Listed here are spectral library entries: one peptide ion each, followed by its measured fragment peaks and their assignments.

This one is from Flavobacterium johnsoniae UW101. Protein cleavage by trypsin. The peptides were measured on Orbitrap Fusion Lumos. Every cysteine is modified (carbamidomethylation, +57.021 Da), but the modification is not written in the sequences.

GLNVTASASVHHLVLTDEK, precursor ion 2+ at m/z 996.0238
171.112 = 345 "b2"; 186.123 = 311 "int. NV-CO"; 214.117 = 125 "int. NV"; 223.154 = 99 "int. HL-CO"; 229.117 = 99;
240.133 = 136; 251.149 = 109 "int. HL"; 258.143 = 363 "y2-H2O"; 275.124 = 154 "int. HH"; 276.154 = 371 "y2";
285.048 = 92; 285.154 = 1000 "b3"; 297.154 = 124; 312.177 = 564; 339.202 = 100;
350.217 = 116 "int. HLV"; 356.227 = 255 "a4"; 378.179 = 115; 384.222 = 163 "b4"; 388.207 = 91 "int. HHL";
391.181 = 124 "y3"; 408.185 = 93; 451.265 = 118; 479.258 = 143; 485.270 = 96 "b5";
487.275 = 145 "int. VHHL"; 491.262 = 104; 492.228 = 354 "y4"; 538.297 = 105 "b6-H2O"; 574.305 = 104;
605.311 = 420 "y5"; 619.289 = 124; 645.343 = 90; 654.314 = 96; 690.329 = 116;
704.378 = 287 "y6"; 732.374 = 169; 791.375 = 168; 804.418 = 108 "y15++"; 817.460 = 248 "y7";
831.442 = 176; 902.479 = 174; 904.461 = 242; 932.467 = 105; 954.520 = 497 "y8";
1003.526 = 277; 1037.533 = 136 "b11"; 1073.567 = 115 "y9-H2O"; 1091.576 = 365 "y9"; 1116.605 = 98;
1174.593 = 167 "b12"; 1190.655 = 102 "y10"; 1277.674 = 225 "y11"; 1287.671 = 165 "b13"; 1289.650 = 117;
1332.676 = 126; 1348.715 = 144 "y12"; 1386.677 = 515; 1435.741 = 379 "y13"; 1450.665 = 167;
1461.724 = 90; 1488.775 = 88 "y14-H2O"; 1506.778 = 329 "y14"; 1607.828 = 336 "y15"
Match confidence: 99%

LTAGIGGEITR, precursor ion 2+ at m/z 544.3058
125.106 = 35; 129.065 = 57 "int. AG"; 129.101 = 46; 130.085 = 18; 142.121 = 83;
143.117 = 48 "int. GI-CO"; 145.096 = 42 "int. TA-CO"; 147.112 = 24; 152.106 = 52; 169.132 = 39;
171.112 = 27 "int. GI"; 173.091 = 35 "int. TA"; 175.118 = 66 "y1"; 187.143 = 238 "a2"; 197.127 = 240 "b2-H2O";
212.102 = 31 "int. TAG-H2O"; 215.137 = 161 "b2"; 223.070 = 16; 228.133 = 36 "int. GIG"; 230.112 = 96 "int. TAG";
240.097 = 43; 242.148 = 30 "int. AGI"; 244.091 = 21 "int. GGE"; 254.148 = 16; 257.159 = 18;
258.143 = 28; 259.139 = 25 "y2-NH3"; 268.164 = 76 "b3-H2O"; 275.170 = 23; 276.165 = 24 "y2";
283.199 = 15; 297.117 = 30; 315.201 = 66 "a4"; 325.185 = 54 "b4-H2O"; 341.216 = 22;
343.195 = 110 "b4"; 354.138 = 32; 372.222 = 25 "y3-NH3"; 373.210 = 17 "y7++"; 374.238 = 38;
389.248 = 62 "y3"; 428.284 = 37; 438.267 = 17 "b5-H2O"; 439.227 = 19; 440.232 = 19;
467.221 = 19; 487.320 = 22; 488.324 = 31; 518.289 = 24 "y4"; 575.311 = 135 "y5";
600.403 = 27; 601.406 = 38; 614.324 = 15 "y6-H2O"; 615.306 = 25 "y6-NH3"; 632.332 = 1000 "y6";
745.415 = 155 "y7"; 758.410 = 17; 802.436 = 505 "y8"; 820.501 = 15; 828.532 = 44;
856.447 = 27 "y9-NH3"; 873.472 = 755 "y9"; 974.519 = 147 "y10"; 984.505 = 49
Match confidence: 99%

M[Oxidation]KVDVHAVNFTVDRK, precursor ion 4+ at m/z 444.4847
143.117 = 77; 152.110 = 64 "y2++"; 173.127 = 55; 175.118 = 131; 184.107 = 44;
199.179 = 245; 209.102 = 51 "int. HA"; 212.138 = 101 "b2-CH4SO"; 215.102 = 46 "int. VD"; 227.174 = 55;
237.133 = 69 "int. VH"; 255.107 = 38; 259.157 = 45 "y4++"; 261.154 = 45; 262.117 = 41 "int. NF";
276.136 = 91 "b2"; 285.155 = 44 "int. AVN"; 286.186 = 72 "y2-NH3"; 290.144 = 202; 295.157 = 46;
303.212 = 265 "y2"; 308.170 = 63 "int. VHA"; 309.680 = 47 "y5++"; 331.683 = 98; 349.684 = 68;
363.681 = 252 "b6++"; 367.201 = 81; 371.200 = 94 "int. VDR"; 375.203 = 64 "b3"; 385.203 = 42;
389.212 = 364; 399.200 = 301 "b7++"; 401.212 = 44 "y3-NH3"; 402.738 = 40; 416.734 = 53;
418.238 = 555 "y3"; 422.212 = 59 "int. HAVN"; 426.233 = 69 "b4-CH4SO"; 434.737 = 52; 448.733 = 180 "b8++";
465.241 = 41; 473.756 = 120; 490.230 = 150 "b4"; 490.260 = 94; 491.757 = 75;
499.296 = 44 "y4-H2O"; 500.278 = 42 "y4-NH3"; 505.755 = 471 "b9++"; 517.306 = 1000 "y4"; 521.279 = 69;
522.265 = 79; 565.292 = 67; 579.288 = 54 "b10++"; 589.299 = 101 "b5"; 600.341 = 39 "y5-H2O";
618.352 = 426 "y5"; 626.430 = 58; 636.306 = 57; 660.362 = 345; 726.354 = 50 "b6";
735.372 = 89; 765.420 = 82 "y6"; 773.445 = 55; 879.459 = 94 "y7"
Match confidence: 99%

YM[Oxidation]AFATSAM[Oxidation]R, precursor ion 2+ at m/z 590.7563
110.070 = 124; 120.080 = 93 "imm. F"; 122.071 = 56; 129.101 = 369; 130.085 = 86;
136.075 = 381 "imm. Y"; 147.112 = 107; 165.068 = 111; 175.118 = 185 "y1"; 191.084 = 52;
197.127 = 50; 212.102 = 57; 219.112 = 172; 229.092 = 50; 230.080 = 1000;
244.164 = 54; 247.107 = 175 "b2-CH4SO"; 257.123 = 113; 261.155 = 60; 294.079 = 50;
311.105 = 344 "b2"; 318.144 = 77 "y6-NH3++"; 339.237 = 48; 342.176 = 66; 372.185 = 48;
382.141 = 250 "b3"; 393.190 = 53 "y3"; 405.207 = 59; 416.224 = 48 "y4-CH4SO"; 440.185 = 51;
480.220 = 78 "y4"; 511.260 = 70; 517.270 = 127 "y5-CH4SO"; 520.775 = 94; 526.270 = 51;
526.759 = 63; 549.764 = 53; 550.770 = 62; 559.286 = 56; 563.960 = 59;
577.318 = 80; 581.268 = 189 "y5"; 588.308 = 371 "y6-CH4SO"; 617.268 = 59; 633.853 = 53;
638.287 = 55; 652.306 = 230 "y6"; 674.322 = 111; 681.352 = 54; 725.390 = 70;
735.376 = 319 "y7-CH4SO"; 778.406 = 374; 783.406 = 74; 799.374 = 143 "y7"; 806.411 = 856 "y8-CH4SO";
812.459 = 73; 813.449 = 71; 870.409 = 468 "y8"; 953.456 = 60; 983.516 = 50;
1032.446 = 50; 1040.543 = 144; 1041.532 = 66; 1154.617 = 60
Match confidence: 99%